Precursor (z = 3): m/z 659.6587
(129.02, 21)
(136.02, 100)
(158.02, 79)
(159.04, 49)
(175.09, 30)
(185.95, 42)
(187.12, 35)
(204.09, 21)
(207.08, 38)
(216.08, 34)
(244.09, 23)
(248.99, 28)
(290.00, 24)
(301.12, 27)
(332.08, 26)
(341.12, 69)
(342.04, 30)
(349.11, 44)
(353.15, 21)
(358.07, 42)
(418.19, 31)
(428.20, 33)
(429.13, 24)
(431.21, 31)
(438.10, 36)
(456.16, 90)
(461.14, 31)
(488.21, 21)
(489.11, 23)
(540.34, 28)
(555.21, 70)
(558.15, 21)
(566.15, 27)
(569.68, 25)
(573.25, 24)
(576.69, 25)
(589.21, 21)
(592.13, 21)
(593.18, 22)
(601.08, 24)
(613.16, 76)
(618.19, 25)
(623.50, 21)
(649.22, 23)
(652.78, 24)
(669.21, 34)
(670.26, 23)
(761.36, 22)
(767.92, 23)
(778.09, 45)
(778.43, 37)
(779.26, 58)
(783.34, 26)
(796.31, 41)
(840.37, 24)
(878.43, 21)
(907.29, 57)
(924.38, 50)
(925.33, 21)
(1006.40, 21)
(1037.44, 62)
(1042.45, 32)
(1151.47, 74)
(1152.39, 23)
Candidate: NAYSFGWNLQQLVDHGK, 0.99
Monoisotopic mass: 1975.9541 Da | Mass error: +0.1 ppm | Share of listed intensity explained: 44% | Bond coverage: 11 of 16 | Species: Trichodesmium erythraeum | Neutral mass: 1975.954 Da | Order not fixed by the main ion series: N1-A2, S4-G6, Q11-L12, G16-K17
Assigned peaks: 129.02 -> y1-H2O; 136.02 -> immonium Y; 158.02 -> a2; 159.04 -> immonium W; 185.95 -> b2; 204.09 -> y2; 332.08 -> b3-NH3; 341.12 -> y3; 349.11 -> b3; 456.16 -> y4; 555.21 -> y5; 566.15 -> b5-NH3; 576.69 -> y10^2; 669.21 -> y11^2; 761.36 -> b13^2; 796.31 -> y7; 878.43 -> b15-H2O^2; 924.38 -> y8; 925.33 -> y8 iso1; 1037.44 -> y9; 1151.47 -> y10; 1152.39 -> y10 iso1

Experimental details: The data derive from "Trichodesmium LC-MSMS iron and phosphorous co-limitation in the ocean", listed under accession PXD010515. The sample under study is from Trichodesmium erythraeum IMS101. Recorded for this sample: strain: IMS101. Cleaved with trypsin. The experiment used Orbitrap Fusion as its mass spectrometer. Expect fragment mass errors of up to 0.5 m/z.